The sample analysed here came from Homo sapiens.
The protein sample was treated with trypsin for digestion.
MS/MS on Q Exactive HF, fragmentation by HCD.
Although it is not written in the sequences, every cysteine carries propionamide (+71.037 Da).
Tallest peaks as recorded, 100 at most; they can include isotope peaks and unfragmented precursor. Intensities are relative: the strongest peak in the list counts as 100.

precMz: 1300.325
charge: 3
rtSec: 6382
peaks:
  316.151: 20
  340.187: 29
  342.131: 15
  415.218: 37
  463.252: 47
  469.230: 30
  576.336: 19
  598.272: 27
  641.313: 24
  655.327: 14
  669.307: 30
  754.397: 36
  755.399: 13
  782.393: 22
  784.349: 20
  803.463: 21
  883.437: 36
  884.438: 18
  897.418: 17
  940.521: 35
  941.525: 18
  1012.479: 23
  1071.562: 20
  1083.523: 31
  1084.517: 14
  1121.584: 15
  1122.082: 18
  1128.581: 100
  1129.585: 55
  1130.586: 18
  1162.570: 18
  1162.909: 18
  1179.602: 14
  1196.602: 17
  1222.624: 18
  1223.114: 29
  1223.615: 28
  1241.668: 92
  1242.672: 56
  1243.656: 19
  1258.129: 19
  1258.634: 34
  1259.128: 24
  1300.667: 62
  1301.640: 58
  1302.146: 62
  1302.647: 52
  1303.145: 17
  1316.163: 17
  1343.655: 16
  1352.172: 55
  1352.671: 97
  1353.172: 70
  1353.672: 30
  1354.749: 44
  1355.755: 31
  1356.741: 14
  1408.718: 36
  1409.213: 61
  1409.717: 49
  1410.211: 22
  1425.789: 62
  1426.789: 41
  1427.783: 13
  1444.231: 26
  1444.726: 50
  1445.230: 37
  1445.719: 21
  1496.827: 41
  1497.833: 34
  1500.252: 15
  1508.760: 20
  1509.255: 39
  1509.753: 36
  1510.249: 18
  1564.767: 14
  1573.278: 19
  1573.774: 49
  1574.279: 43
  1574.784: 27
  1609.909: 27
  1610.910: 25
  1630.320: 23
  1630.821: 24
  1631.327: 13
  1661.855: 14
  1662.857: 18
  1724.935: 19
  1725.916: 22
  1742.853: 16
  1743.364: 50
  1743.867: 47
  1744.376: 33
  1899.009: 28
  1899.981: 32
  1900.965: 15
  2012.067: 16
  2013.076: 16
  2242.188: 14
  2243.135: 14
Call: VSLDPELEEALTSASDTELCDLAAILGMHNLITNTK (confidence 0.99)
Modifications: only the fixed ones
Molecular formula: C166H276N42O61S2
Cleavages seen: 23 of 35
Organism: Homo sapiens
Neutral mass: 3897.953 Da
Order not shown by the fragments: V1-D4, P5-E6, T12-S13, S15-D16, T17-E18, L19-C20, N30-L31, T33-K36
Fragment ions: 316.151 -> int. SLD | 340.187 -> int. PEL | 342.131 -> int. DPE | 415.218 -> b4 | 463.252 -> y4 | 469.230 -> int. PELE | 576.336 -> y5 | 598.272 -> int. PELEE | 641.313 -> b6 | 669.307 -> int. PELEEA | 754.397 -> b7 | 755.399 -> b7 iso1 | 803.463 -> y7 | 883.437 -> b8 | 884.438 -> b8 iso1 | 940.521 -> y8 | 941.525 -> y8 iso1 | 1012.479 -> b9 | 1071.562 -> y9 | 1083.523 -> b10 | 1121.584 -> y20 2+ | 1122.082 -> y20 2+ iso1 | 1128.581 -> y10 | 1129.585 -> y10 iso1 | 1130.586 -> y10 iso2 | 1196.602 -> b11 | 1222.624 -> y22 2+ | 1241.668 -> y11 | 1242.672 -> y11 iso1 | 1258.129 -> y23 2+ | 1258.634 -> y23 2+ iso1 | 1259.128 -> y23 2+ iso2 | 1343.655 -> y25-NH3 2+ | 1352.172 -> y25 2+ | 1352.671 -> y25 2+ iso1 | 1353.172 -> y25 2+ iso2 | 1353.672 -> y25 2+ iso3 | 1354.749 -> y12 | 1355.755 -> y12 iso1 | 1408.718 -> y26 2+ | 1409.213 -> y26 2+ iso1 | 1409.717 -> y26 2+ iso2 | 1410.211 -> y26 2+ iso3 | 1425.789 -> y13 | 1426.789 -> y13 iso1 | 1427.783 -> y13 iso2 | 1444.231 -> y27 2+ | 1444.726 -> y27 2+ iso1 | 1445.230 -> y27 2+ iso2 | 1445.719 -> y27 2+ iso3 | 1496.827 -> y14 | 1497.833 -> y14 iso1 | 1500.252 -> y28-NH3 2+ | 1508.760 -> y28 2+ | 1509.255 -> y28 2+ iso1 | 1509.753 -> y28 2+ iso2 | 1510.249 -> y28 2+ iso3 | 1564.767 -> y29-NH3 2+ | 1573.278 -> y29 2+ | 1573.774 -> y29 2+ iso1 | 1574.279 -> y29 2+ iso2 | 1574.784 -> y29 2+ iso3 | 1609.909 -> y15 | 1610.910 -> y15 iso1 | 1724.935 -> y16 | 1742.853 -> y32 2+ | 1743.364 -> y32 2+ iso1 | 1743.867 -> y32 2+ iso2 | 1744.376 -> y32 2+ iso3 | 2012.067 -> y18 | 2013.076 -> y18 iso1